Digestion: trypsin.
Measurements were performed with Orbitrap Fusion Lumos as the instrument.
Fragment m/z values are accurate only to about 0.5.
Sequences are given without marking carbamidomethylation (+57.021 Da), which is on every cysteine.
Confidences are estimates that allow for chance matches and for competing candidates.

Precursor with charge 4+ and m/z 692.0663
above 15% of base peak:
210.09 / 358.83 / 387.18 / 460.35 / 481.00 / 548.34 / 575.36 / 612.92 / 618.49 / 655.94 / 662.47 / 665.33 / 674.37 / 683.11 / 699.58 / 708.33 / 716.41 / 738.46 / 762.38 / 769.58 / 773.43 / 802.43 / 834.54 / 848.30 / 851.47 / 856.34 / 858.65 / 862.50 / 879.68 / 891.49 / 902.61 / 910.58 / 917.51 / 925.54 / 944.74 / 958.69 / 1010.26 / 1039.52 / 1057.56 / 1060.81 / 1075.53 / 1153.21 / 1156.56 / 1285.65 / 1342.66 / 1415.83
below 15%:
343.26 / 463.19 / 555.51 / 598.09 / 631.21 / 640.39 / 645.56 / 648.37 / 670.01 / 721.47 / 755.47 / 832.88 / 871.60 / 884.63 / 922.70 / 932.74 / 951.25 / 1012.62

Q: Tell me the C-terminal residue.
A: Arginine, R.

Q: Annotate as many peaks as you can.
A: y5 (575.36), y6 (738.46), y7 (851.47), y13 (1415.83), y13^2 (708.33), y15^2 (858.65), y17^2 (944.74), y18^2 (1010.26), y19^2 (1060.81), y7-17 (834.54), y13-18^2 (699.58), b4-18 (343.26), b10-18 (917.51), y4 or b5 (460.35), y21^3 or b22^3 (769.58), b18^2 or y8 (922.70)

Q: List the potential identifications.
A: SSSVVGETMGDYHPHGDSAIYDTLAR
P(correct): 0.99